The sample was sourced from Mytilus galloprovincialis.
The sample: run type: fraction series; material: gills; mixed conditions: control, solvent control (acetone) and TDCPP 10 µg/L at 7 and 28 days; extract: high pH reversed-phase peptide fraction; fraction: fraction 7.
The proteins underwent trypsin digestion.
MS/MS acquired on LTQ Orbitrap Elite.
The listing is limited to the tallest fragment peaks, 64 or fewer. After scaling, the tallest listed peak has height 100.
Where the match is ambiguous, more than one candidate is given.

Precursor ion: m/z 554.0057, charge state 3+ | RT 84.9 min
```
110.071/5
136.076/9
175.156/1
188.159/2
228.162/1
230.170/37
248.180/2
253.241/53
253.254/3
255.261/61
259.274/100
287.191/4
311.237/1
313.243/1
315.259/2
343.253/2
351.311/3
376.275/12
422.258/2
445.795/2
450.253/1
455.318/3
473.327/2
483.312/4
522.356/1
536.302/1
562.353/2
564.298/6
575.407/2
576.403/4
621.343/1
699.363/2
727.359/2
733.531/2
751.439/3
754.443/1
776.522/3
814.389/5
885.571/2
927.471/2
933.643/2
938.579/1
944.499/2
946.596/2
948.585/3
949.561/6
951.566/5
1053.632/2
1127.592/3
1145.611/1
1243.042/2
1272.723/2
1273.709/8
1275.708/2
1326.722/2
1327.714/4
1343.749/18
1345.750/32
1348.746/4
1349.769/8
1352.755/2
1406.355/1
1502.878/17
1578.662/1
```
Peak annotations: y1 (376.275) | y2 (733.531) | y4 (933.643) | b1 (287.191) | b2 (450.253) | b3 (564.298) | b4 (727.359) | b5 (814.389) | b6 (927.471) | a2 (422.258) | a3 (536.302) | a4 (699.363) | Y immonium (136.076) | cleaved tag (230.170)
What it could be:
#1 [+229.1629]-GYNYSLK[+229.1629]K[+229.1629] - fairly high
Mods: a TMT 6/10/11-plex tag on the N-terminus, a TMT 6/10/11-plex tag on K7 and a TMT 6/10/11-plex tag on K8; Molecular formula: C69[13C]12H129N14[15N]3O19; Calculated mass: 1658.9964 Da; Error: -0.7 ppm; Explained intensity: 18%; Bond coverage: 7 of 7; Measured neutral mass: 1658.995 Da